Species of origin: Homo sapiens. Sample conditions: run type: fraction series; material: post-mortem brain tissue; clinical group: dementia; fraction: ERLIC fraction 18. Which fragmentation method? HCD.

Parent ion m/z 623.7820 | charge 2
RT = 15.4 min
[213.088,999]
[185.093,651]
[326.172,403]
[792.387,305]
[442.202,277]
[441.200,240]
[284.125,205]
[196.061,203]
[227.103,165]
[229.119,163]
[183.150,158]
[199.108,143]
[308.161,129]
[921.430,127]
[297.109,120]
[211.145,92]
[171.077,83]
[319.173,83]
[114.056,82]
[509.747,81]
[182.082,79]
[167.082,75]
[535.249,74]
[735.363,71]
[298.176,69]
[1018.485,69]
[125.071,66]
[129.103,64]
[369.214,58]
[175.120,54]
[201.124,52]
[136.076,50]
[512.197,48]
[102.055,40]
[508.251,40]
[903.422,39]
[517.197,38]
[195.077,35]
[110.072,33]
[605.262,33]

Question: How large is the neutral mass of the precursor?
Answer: 1245.549 Da, calculated as (m/z − 1.00728) × 2.

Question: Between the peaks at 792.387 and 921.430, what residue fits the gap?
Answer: Taking the difference yields 129.043, in agreement with glutamate (E), residue mass 129.043.

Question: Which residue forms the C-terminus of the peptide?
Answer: Arginine [R].

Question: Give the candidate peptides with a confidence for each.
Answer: (+42.01)-ADPEGLSSESGR
Posterior probability: 0.99

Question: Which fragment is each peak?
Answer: 102.06 -> imm E; 114.06 -> b(1); 175.12 -> y(1); 319.17 -> y(3); 509.75 -> y(10) 2+; 512.20 -> b(5); 535.25 -> y(5); 735.36 -> y(7); 792.39 -> y(8); 903.42 -> y(9)-H2O; 921.43 -> y(9); 1018.49 -> y(10)